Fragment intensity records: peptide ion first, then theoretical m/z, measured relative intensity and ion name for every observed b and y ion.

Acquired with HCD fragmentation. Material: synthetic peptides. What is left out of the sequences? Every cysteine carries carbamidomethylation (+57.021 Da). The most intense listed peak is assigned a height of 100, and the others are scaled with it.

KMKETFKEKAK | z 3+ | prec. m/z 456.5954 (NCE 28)
147.113 / 27 "y1", 475.287 / 17 "y4", 511.771 / 13 "b8^2", 554.822 / 15 "y9^2"
611.337 / 24 "b10^2", 620.342 / 100 "y10^2"

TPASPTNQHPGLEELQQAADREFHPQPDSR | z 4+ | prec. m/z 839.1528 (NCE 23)
175.119 / 3 "y1", 199.108 / 27 "b2", 262.151 / 69 "y2", 270.145 / 22 "b3"
350.175 / 7 "y6^2", 357.177 / 38 "b4", 423.543 / 3 "y10^3", 454.230 / 2 "b5"
467.723 / 8 "b9^2", 474.231 / 5 "y4", 492.238 / 9 "y8^2", 555.277 / 2 "b6"
601.302 / 3 "b12^2", 632.310 / 2 "y16^3", 634.810 / 9 "y10^2", 665.823 / 3 "b13^2"
699.342 / 16 "y6", 727.842 / 4 "y12^2", 730.344 / 3 "b14^2", 763.361 / 6 "y13^2"
786.886 / 4 "b15^2", 797.379 / 6 "b8", 807.391 / 42 "y21^3", 827.390 / 9 "y14^2"
836.401 / 2 "y7", 850.916 / 2 "b16^2", 853.077 / 8 "y22^3", 885.756 / 7 "b24^3"
891.419 / 8 "y15^2", 933.778 / 6 "y24^3", 934.438 / 25 "b9", 947.961 / 3 "y16^2"
960.794 / 3 "b26^3", 967.461 / 6 "y25^3", 999.811 / 100 "y26^3", 1012.483 / 6 "y17^2"
1028.822 / 41 "y27^3", 1031.487 / 37 "b28^3", 1031.490 / 37 "b10", 1052.501 / 45 "y28^3"
1077.004 / 5 "y18^2", 1084.852 / 4 "y29^3", 1162.057 / 5 "y20^2", 1186.067 / 5 "b22^2"
1210.583 / 39 "y21^2", 1259.601 / 2 "b23^2", 1279.113 / 4 "y22^2", 1328.131 / 5 "b24^2"
1330.639 / 2 "b13"

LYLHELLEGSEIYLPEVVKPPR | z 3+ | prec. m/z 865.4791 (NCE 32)
175.119 / 2 "y1", 249.163 / 7 "y4^2", 277.155 / 6 "b2", 348.232 / 2 "y6^2"
369.224 / 18 "y3", 412.753 / 2 "y7^2", 461.279 / 34 "y8^2", 497.319 / 8 "y4"
506.279 / 2 "b8^2", 517.821 / 6 "y9^2", 527.298 / 3 "b4", 534.790 / 2 "b9^2"
578.306 / 2 "b10^2", 596.388 / 9 "y5", 599.353 / 3 "y10^2", 642.827 / 9 "b11^2"
656.340 / 6 "b5", 695.456 / 9 "y6", 699.369 / 4 "b12^2", 769.424 / 8 "b6"
780.901 / 1 "b13^2", 792.443 / 2 "y14^2", 824.499 / 4 "y7", 856.965 / 2 "y15^2"
882.508 / 9 "b7", 913.507 / 2 "y16^2", 921.552 / 100 "y8", 970.049 / 2 "y17^2"
1011.551 / 9 "b8", 1034.636 / 13 "y9", 1068.572 / 4 "b9", 1103.099 / 2 "y19^2"
1155.604 / 3 "b10", 1197.699 / 14 "y10", 1284.647 / 23 "b11", 1310.783 / 2 "y11"
1397.731 / 13 "b12", 1560.794 / 6 "b13", 1673.879 / 4 "b14"

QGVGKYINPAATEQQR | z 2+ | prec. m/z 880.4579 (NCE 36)
175.119 / 17 "y1", 186.087 / 7 "b2", 285.156 / 14 "b3", 303.178 / 2 "y2"
431.236 / 10 "y3", 560.279 / 3 "y4", 661.326 / 3 "y5", 732.363 / 10 "y6"
803.401 / 5 "y7", 900.453 / 100 "y8", 1014.496 / 57 "y9", 1127.580 / 40 "y10"
1290.644 / 37 "y11"

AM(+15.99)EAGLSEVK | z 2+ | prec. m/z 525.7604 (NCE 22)
147.113 / 9 "y1", 219.080 / 55 "b2", 246.181 / 10 "y2", 348.122 / 25 "b3"
375.224 / 3 "y3", 416.724 / 1 "y8^2", 419.159 / 18 "b4", 462.256 / 14 "y4"
476.181 / 2 "b5", 490.242 / 33 "y9^2", 575.340 / 4 "y5", 589.265 / 7 "b6"
632.361 / 40 "y6", 676.297 / 1 "b7", 703.398 / 35 "y7", 805.340 / 3 "b8"
832.441 / 100 "y8", 904.408 / 4 "b9", 979.477 / 1 "y9"

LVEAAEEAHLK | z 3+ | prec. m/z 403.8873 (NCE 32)
147.113 / 49 "y1", 213.160 / 54 "b2", 260.197 / 45 "y2", 342.202 / 6 "b3"
363.693 / 6 "y6^2", 397.256 / 58 "y3", 399.211 / 28 "y7^2", 434.730 / 9 "y8^2"
468.293 / 65 "y4", 597.336 / 100 "y5", 726.378 / 81 "y6", 797.415 / 97 "y7"
868.452 / 58 "y8", 997.495 / 14 "y9"

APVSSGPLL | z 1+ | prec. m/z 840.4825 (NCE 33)
169.097 / 56 "b2", 245.186 / 14 "y2", 268.166 / 88 "b3", 342.239 / 100 "y3"
355.198 / 65 "b4", 399.260 / 48 "y4", 442.230 / 48 "b5", 486.292 / 18 "y5"
499.251 / 33 "b6", 573.324 / 28 "y6", 596.304 / 8 "b7", 672.393 / 3 "y7"
709.388 / 26 "b8", 769.445 / 20 "y8"

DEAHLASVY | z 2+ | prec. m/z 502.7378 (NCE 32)
182.081 / 100 "y1", 245.077 / 3 "b2", 281.150 / 5 "y2", 453.173 / 35 "b4"
566.257 / 35 "b5", 637.294 / 32 "b6", 724.326 / 35 "b7", 823.394 / 4 "b8"

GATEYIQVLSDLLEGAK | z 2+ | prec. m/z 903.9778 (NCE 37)
147.113 / 50 "y1", 230.114 / 43 "b3", 275.171 / 50 "y3", 404.214 / 39 "y4"
517.298 / 47 "y5", 522.219 / 31 "b5", 630.382 / 51 "y6", 832.441 / 31 "y8"
945.525 / 100 "y9", 1044.594 / 36 "y10", 1172.652 / 37 "y11"

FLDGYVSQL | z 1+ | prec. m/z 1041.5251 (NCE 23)
260.160 / 6 "y2", 261.160 / 2 "b2", 347.193 / 11 "y3", 376.187 / 6 "b3"
433.208 / 4 "b4", 446.261 / 20 "y4", 596.271 / 48 "b5", 609.324 / 5 "y5"
666.346 / 7 "y6", 695.340 / 100 "b6", 781.373 / 14 "y7", 782.372 / 30 "b7"
910.430 / 53 "b8"

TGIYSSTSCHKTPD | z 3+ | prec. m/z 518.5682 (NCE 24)
134.045 / 2 "y1", 159.076 / 11 "b2", 231.098 / 16 "y2", 272.160 / 11 "b3"
332.145 / 2 "y3", 435.224 / 1 "b4", 460.240 / 1 "y4", 473.208 / 2 "y8^2"
516.724 / 8 "y9^2", 522.256 / 1 "b5", 560.240 / 32 "y10^2", 597.299 / 1 "y5"
611.780 / 1 "b11^2", 641.772 / 100 "y11^2", 662.304 / 1 "b12^2", 698.314 / 20 "y12^2"
726.825 / 21 "y13^2", 757.330 / 1 "y6", 945.409 / 1 "y8", 1032.442 / 1 "y9"
1119.474 / 1 "y10", 1222.552 / 1 "b11"

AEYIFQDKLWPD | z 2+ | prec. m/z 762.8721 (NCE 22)
201.087 / 4 "b2", 231.098 / 100 "y2", 364.150 / 10 "b3", 417.177 / 7 "y3"
477.234 / 5 "b4", 624.303 / 2 "b5", 647.827 / 6 "b10^2", 658.356 / 1 "y5"
662.832 / 2 "y10^2", 696.353 / 4 "b11^2", 752.361 / 2 "b6", 773.383 / 4 "y6"
867.388 / 1 "b7", 901.441 / 4 "y7", 995.483 / 2 "b8", 1048.510 / 13 "y8"
1108.567 / 12 "b9", 1161.594 / 2 "y9", 1294.647 / 57 "b10", 1324.657 / 1 "y10"

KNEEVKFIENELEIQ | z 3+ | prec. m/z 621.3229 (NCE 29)
147.076 / 100 "y1", 260.160 / 30 "y2", 372.188 / 3 "b3", 494.777 / 1 "b8^2"
501.230 / 4 "b4", 559.298 / 2 "b9^2", 600.299 / 19 "b5", 616.320 / 6 "b10^2"
680.841 / 27 "b11^2", 737.383 / 26 "b12^2", 745.373 / 9 "y6", 801.904 / 71 "b13^2"
858.446 / 15 "b14^2", 875.462 / 5 "b7", 988.546 / 5 "b8", 1117.589 / 4 "b9"
1231.632 / 3 "b10", 1360.674 / 1 "b11"

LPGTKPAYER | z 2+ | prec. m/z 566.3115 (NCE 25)
175.119 / 5 "y1", 211.144 / 5 "b2", 369.213 / 5 "b4", 461.243 / 20 "y8^2"
497.308 / 12 "b5", 509.769 / 100 "y9^2", 538.262 / 2 "y4", 635.315 / 38 "y5"
763.410 / 7 "y6", 864.457 / 2 "y7", 921.479 / 18 "y8", 957.504 / 2 "b9"
1018.532 / 2 "y9"